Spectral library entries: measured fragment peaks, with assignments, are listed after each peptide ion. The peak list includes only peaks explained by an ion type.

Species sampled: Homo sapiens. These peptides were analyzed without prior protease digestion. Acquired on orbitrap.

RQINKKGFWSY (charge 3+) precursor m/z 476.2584
112.087 / 5 "immonium R-17" | 120.081 / 43 "immonium F" | 136.075 / 100 "immonium Y" | 159.091 / 40 "immonium W" | 182.081 / 98 "y1" | 251.102 / 7 "y2-18" | 269.113 / 31 "y2" | 285.167 / 10 "b2"
370.255 / 6 "a3" | 398.255 / 10 "b3" | 413.255 / 4 "b7^2" | 512.294 / 19 "b4" | 571.315 / 9 "b9-17^2" | 640.387 / 23 "b5" | 954.559 / 9 "b8-18" | 972.567 / 22 "b8"
1130.658 / 78 "a9" | 1158.649 / 38 "b9" | 1217.684 / 47 "a10" | 1245.685 / 61 "b10"
How sure: 0.99

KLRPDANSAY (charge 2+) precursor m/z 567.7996
84.081 / 63 "immonium K-17" | 86.097 / 13 "immonium L/I" | 87.056 / 25 "immonium N" | 88.040 / 61 "immonium D" | 136.076 / 81 "immonium Y" | 182.081 / 100 "y1" | 253.118 / 8 "y2" | 389.714 / 4 "b7-17^2"
441.740 / 17 "b8^2" | 610.369 / 7 "b5" | 681.397 / 7 "b6" | 795.442 / 20 "b7" | 864.454 / 34 "b8-18" | 882.482 / 11 "b8" | 935.497 / 16 "b9-18" | 953.507 / 30 "b9"
How sure: 0.99

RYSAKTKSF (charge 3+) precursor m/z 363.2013
84.081 / 53 "immonium K-17" | 112.087 / 2 "immonium R-17" | 120.081 / 100 "immonium F" | 136.076 / 20 "immonium Y" | 166.086 / 26 "y1" | 235.109 / 2 "y2-18" | 253.118 / 5 "y2" | 292.174 / 5 "a2"
297.167 / 2 "y5-17^2" | 317.182 / 4 "TKS internal" | 320.173 / 12 "b2" | 354.199 / 2 "b6^2" | 357.196 / 7 "prec-18^3" | 358.243 / 2 "KTK internal" | 379.209 / 8 "a3" | 381.214 / 5 "y3"
389.193 / 8 "b3-18" | 407.203 / 24 "b3" | 409.234 / 2 "b7-18^2" | 450.245 / 40 "a4" | 452.754 / 2 "b8-18^2" | 461.760 / 9 "b8^2" | 464.252 / 2 "y4-18" | 478.239 / 25 "b4"
482.262 / 12 "y4" | 593.330 / 2 "y5-17" | 606.334 / 24 "b5" | 610.356 / 5 "y5" | 679.385 / 3 "a6" | 689.368 / 10 "b6-18" | 707.382 / 5 "b6" | 835.477 / 22 "b7"
How sure: 0.99